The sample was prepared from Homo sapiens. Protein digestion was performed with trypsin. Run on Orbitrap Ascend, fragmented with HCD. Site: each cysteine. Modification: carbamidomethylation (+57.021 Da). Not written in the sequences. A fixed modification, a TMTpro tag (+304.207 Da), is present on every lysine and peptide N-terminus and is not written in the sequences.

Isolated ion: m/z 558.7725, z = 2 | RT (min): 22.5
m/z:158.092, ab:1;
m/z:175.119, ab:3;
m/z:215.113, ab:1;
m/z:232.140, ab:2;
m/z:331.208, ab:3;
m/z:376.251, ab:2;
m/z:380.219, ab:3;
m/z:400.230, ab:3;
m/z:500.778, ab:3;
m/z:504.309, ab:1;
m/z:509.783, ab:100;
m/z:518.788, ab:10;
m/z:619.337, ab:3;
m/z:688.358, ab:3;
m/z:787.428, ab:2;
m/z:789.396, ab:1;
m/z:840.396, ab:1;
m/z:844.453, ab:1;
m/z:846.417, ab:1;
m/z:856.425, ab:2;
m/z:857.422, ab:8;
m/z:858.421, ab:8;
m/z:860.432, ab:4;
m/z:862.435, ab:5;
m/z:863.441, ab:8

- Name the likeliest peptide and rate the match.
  {"AQDS[Phospho]VGR": 0.99}

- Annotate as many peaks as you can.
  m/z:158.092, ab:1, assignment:y1-NH3;
m/z:175.119, ab:3, assignment:y1;
m/z:215.113, ab:1, assignment:y2-NH3;
m/z:232.140, ab:2, assignment:y2;
m/z:331.208, ab:3, assignment:y3;
m/z:376.251, ab:2, assignment:b1;
m/z:380.219, ab:3, assignment:none;
m/z:400.230, ab:3, assignment:y4-H3PO4;
m/z:500.778, ab:3, assignment:none;
m/z:504.309, ab:1, assignment:b2;
m/z:509.783, ab:100, assignment:parent-H3PO4(2+);
m/z:518.788, ab:10, assignment:none;
m/z:619.337, ab:3, assignment:b3;
m/z:688.358, ab:3, assignment:b4-H3PO4;
m/z:787.428, ab:2, assignment:b5-H3PO4;
m/z:789.396, ab:1, assignment:none;
m/z:840.396, ab:1, assignment:none;
m/z:844.453, ab:1, assignment:b6-H3PO4;
m/z:846.417, ab:1, assignment:none;
m/z:856.425, ab:2, assignment:none;
m/z:857.422, ab:8, assignment:none;
m/z:858.421, ab:8, assignment:none;
m/z:860.432, ab:4, assignment:none;
m/z:862.435, ab:5, assignment:none;
m/z:863.441, ab:8, assignment:none

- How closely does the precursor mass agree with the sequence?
  The m/z should be 558.7721 in theory, so the error is +0.7 ppm.

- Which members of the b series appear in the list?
  b1, b2 and b3.